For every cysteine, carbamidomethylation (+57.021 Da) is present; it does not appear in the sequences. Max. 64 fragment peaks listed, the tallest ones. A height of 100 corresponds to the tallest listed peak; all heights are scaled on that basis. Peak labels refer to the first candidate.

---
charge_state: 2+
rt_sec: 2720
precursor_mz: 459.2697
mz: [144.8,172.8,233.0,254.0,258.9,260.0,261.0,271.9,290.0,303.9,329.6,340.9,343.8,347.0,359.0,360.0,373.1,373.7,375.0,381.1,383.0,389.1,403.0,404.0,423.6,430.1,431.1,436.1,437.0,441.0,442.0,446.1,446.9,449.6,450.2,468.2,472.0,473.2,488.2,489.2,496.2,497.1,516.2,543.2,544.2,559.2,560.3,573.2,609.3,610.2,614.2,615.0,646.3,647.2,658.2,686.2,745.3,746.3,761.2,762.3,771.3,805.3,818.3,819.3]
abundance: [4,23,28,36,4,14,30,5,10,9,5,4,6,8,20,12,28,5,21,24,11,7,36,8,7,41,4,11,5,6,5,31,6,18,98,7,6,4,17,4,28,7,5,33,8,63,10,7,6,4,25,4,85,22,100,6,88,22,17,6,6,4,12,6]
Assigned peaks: 260.0 y2 +LK, 375.0 y3 +D, 446.1 y4 +A, 559.2 y5 +L, 646.3 y6 +S, 745.3 y7 +V, 373.1 y7²⁺, 423.6 y8²⁺ +T, 172.8 b2 +AT, 271.9 b3 +V, 359.0 b4 +S, 472.0 b5 +L, 543.2 b6 +A, 658.2 b7 +D, 771.3 b8 +L, 254.0 b3-H2O, 450.2 precursor-H2O²⁺, 446.9 y4 iso1, 544.2 b6 iso1, 560.3 y5 iso1, 647.2 y6 iso1, 746.3 y7 iso1
Sequence: ATVSLADLK
Confidence: medium
Other contenders: ATVSIADLK [very low]
These differ only by I and L, which have the same mass.
Observed mass: 916.525 Da

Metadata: This sample is of Rhizobium cf. leguminosarum origin. Conditions of this sample: material: whole cell lysate; treatment: sulfoquinovose. Cleavage enzyme: trypsin. MS/MS on LTQ Orbitrap Elite, fragmentation by CID. Fragment masses are of low resolution, good to about 0.5 m/z.